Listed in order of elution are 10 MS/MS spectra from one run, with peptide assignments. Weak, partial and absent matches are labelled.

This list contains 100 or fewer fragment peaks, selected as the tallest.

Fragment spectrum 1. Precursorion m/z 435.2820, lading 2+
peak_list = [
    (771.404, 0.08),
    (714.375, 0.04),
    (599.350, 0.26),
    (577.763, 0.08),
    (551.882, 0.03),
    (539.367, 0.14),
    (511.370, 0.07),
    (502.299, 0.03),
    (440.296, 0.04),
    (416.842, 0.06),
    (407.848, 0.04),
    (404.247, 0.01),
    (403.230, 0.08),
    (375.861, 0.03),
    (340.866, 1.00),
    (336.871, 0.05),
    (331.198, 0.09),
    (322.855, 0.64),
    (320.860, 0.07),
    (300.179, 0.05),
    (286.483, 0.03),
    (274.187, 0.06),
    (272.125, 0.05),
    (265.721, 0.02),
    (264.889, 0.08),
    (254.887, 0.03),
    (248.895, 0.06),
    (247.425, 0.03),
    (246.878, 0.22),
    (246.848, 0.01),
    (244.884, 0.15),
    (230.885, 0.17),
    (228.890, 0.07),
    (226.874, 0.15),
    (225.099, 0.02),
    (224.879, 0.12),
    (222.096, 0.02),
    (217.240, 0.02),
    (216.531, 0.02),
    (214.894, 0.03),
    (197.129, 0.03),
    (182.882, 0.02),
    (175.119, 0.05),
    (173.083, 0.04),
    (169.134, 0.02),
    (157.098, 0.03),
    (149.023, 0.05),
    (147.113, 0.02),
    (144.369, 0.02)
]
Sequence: RGILVPSK
How sure: 0.80
Not ruled out: none
Ions assigned: 147.11 y1+; 331.20 y3+; 440.30 b4+; 539.37 b5+; 511.37 a5+

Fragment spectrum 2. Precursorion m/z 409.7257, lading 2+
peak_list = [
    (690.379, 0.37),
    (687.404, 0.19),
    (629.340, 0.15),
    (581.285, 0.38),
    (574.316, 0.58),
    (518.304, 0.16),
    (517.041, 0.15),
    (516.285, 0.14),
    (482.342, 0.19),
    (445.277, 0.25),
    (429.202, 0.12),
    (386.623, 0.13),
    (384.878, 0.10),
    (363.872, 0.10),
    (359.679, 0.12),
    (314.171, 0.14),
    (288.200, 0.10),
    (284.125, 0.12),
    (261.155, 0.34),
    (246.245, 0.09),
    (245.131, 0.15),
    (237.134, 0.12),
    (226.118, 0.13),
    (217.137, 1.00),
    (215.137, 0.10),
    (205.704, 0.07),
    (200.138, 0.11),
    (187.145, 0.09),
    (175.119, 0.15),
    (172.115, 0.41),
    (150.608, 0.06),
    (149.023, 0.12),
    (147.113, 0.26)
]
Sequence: MIEALNK
How sure: 0.95
Not ruled out: none
Ions assigned: 147.11 y1+; 261.16 y2+; 445.28 y4+; 574.32 y5+; 687.40 y6+; 245.13 b2+; 217.14 a2+; 314.17 int IEA

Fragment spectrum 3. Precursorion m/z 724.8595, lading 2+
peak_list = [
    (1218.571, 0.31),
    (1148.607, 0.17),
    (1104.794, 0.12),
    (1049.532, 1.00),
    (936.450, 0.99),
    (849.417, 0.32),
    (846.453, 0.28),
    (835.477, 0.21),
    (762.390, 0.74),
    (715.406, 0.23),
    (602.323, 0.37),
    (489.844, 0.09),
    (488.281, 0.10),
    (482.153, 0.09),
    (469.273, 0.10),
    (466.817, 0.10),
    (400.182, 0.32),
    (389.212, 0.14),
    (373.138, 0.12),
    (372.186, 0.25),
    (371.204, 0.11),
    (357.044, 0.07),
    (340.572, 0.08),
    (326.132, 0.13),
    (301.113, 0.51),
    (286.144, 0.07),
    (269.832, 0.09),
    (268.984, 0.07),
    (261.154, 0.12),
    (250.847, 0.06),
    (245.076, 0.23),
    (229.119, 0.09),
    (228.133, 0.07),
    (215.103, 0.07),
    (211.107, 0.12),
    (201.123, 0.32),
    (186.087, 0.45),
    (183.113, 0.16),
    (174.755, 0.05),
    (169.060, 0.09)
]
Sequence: NADVLSSPYAAGQR
How sure: 0.90
Not ruled out: none
Ions assigned: 762.39 y7+; 849.42 y8+; 936.45 y9+; 1049.53 y10+; 1148.61 y11+; 186.09 b2+; 301.11 b3+; 400.18 b4+; 169.06 b2-NH3+; 372.19 a4+; 183.11 int LS-H2O; 201.12 int LS; 215.10 int DV

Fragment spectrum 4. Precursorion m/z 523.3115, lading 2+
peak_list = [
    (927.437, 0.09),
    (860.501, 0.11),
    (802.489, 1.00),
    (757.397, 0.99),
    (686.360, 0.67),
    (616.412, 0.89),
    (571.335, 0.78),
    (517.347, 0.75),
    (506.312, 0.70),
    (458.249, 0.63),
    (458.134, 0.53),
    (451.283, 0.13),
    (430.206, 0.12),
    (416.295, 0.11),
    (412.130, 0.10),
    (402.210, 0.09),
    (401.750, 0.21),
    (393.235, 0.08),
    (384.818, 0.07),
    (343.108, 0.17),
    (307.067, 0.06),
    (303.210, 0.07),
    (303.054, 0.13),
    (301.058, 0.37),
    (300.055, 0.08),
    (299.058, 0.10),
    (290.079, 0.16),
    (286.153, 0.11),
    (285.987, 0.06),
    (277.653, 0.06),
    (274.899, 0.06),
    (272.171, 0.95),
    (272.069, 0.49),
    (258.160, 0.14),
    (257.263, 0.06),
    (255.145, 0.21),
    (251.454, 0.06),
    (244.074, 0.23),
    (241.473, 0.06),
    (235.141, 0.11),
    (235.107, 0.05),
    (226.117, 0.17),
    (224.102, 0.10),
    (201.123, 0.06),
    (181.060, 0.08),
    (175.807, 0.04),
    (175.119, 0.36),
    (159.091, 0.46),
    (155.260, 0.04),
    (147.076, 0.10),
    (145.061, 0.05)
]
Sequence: GSVWVTLKR
How sure: 0.99
Not ruled out: none
Ions assigned: 175.12 y1+; 303.21 y2+; 416.30 y3+; 517.35 y4+; 616.41 y5+; 802.49 y6+; 401.75 y6++; 451.28 y7++; 145.06 b2+; 430.21 b4+; 393.24 y6-NH3++; 226.12 b3-H2O+; 402.21 a4+; 159.09 W immonium

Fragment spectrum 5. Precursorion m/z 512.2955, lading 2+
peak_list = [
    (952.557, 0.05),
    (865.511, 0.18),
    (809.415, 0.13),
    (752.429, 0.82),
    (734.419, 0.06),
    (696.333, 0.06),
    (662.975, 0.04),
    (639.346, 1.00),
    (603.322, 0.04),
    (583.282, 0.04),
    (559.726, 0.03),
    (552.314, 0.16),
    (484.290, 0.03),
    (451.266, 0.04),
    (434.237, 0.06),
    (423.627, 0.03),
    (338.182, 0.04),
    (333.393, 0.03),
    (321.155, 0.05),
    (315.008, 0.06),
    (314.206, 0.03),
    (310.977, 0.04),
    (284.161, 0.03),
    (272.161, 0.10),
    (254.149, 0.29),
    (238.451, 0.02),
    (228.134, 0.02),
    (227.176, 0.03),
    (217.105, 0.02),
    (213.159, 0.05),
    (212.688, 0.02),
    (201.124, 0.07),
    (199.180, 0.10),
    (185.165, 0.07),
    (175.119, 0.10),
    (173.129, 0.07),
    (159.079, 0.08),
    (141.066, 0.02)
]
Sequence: ASLLSTLYR
How sure: 0.99
Not ruled out: none
Ions assigned: 175.12 y1+; 338.18 y2+; 451.27 y3+; 552.31 y4+; 639.35 y5+; 752.43 y6+; 865.51 y7+; 272.16 b3+; 321.16 y2-NH3+; 434.24 y3-NH3+; 734.42 y6-H2O+; 141.07 b2-H2O+; 254.15 b3-H2O+; 173.13 int SL-CO; 199.18 int LL-CO; 201.12 int SL; 227.18 int LL; 314.21 int SLL

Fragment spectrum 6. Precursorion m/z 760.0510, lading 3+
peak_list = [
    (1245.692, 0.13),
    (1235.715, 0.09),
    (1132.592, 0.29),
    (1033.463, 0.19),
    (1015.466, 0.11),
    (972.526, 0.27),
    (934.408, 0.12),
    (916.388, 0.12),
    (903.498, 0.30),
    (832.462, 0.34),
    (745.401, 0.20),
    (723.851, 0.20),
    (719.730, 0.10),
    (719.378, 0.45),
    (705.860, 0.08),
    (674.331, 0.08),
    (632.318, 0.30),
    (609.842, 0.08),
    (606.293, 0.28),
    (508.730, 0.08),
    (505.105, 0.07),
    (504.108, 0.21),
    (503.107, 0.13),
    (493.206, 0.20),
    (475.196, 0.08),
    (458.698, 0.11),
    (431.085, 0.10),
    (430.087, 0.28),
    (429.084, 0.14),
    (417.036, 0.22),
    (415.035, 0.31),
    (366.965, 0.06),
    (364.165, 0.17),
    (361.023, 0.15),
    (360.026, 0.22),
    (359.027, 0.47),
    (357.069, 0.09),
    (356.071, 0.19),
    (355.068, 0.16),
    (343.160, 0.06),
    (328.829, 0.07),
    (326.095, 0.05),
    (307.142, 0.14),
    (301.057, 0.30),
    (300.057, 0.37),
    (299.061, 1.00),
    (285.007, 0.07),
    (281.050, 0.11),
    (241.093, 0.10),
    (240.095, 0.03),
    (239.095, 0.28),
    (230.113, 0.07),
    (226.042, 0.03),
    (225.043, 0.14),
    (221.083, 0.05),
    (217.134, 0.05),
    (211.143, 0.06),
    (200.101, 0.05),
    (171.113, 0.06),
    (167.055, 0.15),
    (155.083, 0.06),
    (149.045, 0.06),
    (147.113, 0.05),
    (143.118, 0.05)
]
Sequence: VAGDGTTC[Carbamidomethyl]ATVLTQAILIEGC[Carbamidomethyl]K
How sure: 0.99
Not ruled out: none
Ions assigned: 147.11 y1+; 307.14 y2+; 364.17 y3+; 493.21 y4+; 606.29 y5+; 719.38 y6+; 832.46 y7+; 903.50 y8+; 1132.59 y10+; 1245.69 y11+; 171.11 b2+; 343.16 b4+; 1033.46 b11+; 475.20 y4-H2O+; 916.39 b10-H2O+; 143.12 a2+

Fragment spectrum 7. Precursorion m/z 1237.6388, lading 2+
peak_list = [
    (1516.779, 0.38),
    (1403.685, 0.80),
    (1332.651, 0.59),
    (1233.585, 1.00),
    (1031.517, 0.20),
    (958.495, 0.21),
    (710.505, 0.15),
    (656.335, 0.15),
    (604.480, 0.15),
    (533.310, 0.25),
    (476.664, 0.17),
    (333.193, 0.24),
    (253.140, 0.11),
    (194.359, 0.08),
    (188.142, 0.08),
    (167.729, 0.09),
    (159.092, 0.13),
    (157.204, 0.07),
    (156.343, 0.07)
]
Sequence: VSWSLTGNLLAVSDGNNNVTVWK
How sure: 0.90
Not ruled out: none
Ions assigned: 333.19 y2+; 533.31 y4+; 1031.52 y9+; 1233.59 y11+; 1332.65 y12+; 1403.69 y13+; 1516.78 y14+; 958.50 b9+; 656.34 b6-H2O+; 159.09 W immonium

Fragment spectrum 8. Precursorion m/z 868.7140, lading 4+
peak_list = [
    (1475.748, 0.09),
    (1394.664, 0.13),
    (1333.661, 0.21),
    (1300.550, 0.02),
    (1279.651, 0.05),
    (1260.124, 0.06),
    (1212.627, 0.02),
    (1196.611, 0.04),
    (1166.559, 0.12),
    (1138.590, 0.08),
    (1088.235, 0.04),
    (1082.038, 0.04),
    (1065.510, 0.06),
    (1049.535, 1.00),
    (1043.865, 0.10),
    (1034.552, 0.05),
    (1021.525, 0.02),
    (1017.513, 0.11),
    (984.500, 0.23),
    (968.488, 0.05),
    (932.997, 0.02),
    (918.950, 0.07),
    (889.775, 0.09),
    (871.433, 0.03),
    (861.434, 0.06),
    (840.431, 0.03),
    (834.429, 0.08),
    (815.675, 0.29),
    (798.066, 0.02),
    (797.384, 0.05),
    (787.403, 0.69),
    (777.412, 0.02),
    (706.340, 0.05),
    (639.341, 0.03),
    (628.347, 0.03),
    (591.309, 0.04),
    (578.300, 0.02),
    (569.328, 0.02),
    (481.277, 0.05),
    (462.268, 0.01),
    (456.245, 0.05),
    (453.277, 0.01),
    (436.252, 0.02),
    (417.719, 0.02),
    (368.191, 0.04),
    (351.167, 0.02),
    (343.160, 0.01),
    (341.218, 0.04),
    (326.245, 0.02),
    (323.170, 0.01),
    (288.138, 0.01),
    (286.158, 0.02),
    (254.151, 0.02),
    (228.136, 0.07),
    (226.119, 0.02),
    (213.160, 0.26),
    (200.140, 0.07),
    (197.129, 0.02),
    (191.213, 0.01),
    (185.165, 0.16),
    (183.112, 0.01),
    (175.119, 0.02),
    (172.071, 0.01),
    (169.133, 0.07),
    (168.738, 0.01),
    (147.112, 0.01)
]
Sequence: LVIPVGNIFQDLQVVDKNSDGSVSIKDETSVR
How sure: 0.99
Not ruled out: none
Ions assigned: 175.12 y1+; 462.27 y4+; 591.31 y5+; 706.34 y6+; 834.43 y7+; 417.72 y7++; 1034.55 y9+; 639.34 y12++; 797.38 y15++; 861.43 y16++; 918.95 y17++; 968.49 y18++; 1082.04 y20++; 1138.59 y21++; 1260.12 y23++; 840.43 y23+++; 1333.66 y24++; 1475.75 y27++; 1049.54 y29+++; 787.40 y29++++; 815.68 y30++++; 213.16 b2+; 326.25 b3+; 1017.51 y9-NH3+; 185.17 a2+; 169.13 int PV-CO; 172.07 int GN; 197.13 int PV; 200.14 int NI-CO; 228.14 int NI; 254.15 int PVG; 341.22 int LQV; 368.19 int PVGN; 456.25 int DLQV; 481.28 int PVGNI; 628.35 int PVGNIF

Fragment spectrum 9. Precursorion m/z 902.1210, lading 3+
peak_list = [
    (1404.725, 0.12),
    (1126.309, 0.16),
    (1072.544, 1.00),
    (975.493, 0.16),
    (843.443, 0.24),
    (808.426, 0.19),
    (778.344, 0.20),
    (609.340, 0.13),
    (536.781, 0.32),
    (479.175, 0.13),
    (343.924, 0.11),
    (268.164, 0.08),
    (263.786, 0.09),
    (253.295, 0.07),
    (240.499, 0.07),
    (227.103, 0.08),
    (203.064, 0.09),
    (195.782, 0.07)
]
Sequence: SDEFWLIQAPLGQFPEIEENTLK
How sure: 0.90
Not ruled out: none
Ions assigned: 975.49 y8+; 1072.54 y9+; 536.78 y9++; 1404.73 y12+; 843.44 y15++; 203.06 b2+; 479.18 b4+; 778.34 b6+; 227.10 int PE; 268.16 int PLG

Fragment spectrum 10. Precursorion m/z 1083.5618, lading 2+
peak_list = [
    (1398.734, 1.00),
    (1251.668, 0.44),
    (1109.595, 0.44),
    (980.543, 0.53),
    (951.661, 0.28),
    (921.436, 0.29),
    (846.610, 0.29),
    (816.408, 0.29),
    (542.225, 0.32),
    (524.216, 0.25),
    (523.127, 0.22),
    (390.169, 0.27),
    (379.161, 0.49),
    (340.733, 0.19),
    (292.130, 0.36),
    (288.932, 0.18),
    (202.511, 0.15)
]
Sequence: SYQYLLFAAEPYEIIAFK
How sure: 0.90
Not ruled out: none
Ions assigned: 980.54 y8+; 1109.60 y9+; 1251.67 y11+; 1398.73 y12+; 379.16 b3+; 542.23 b4+; 524.22 b4-H2O+; 292.13 int YQ; 390.17 int EPY

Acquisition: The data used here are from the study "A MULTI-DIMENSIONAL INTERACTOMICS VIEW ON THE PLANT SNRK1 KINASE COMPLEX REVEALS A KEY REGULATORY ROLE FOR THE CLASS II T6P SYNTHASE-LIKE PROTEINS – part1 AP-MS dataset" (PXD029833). The sample material stems from Arabidopsis thaliana. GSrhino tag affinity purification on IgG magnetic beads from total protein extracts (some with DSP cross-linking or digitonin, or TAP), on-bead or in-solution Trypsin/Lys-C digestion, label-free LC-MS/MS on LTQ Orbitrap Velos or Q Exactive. Cleavage enzyme: trypsin.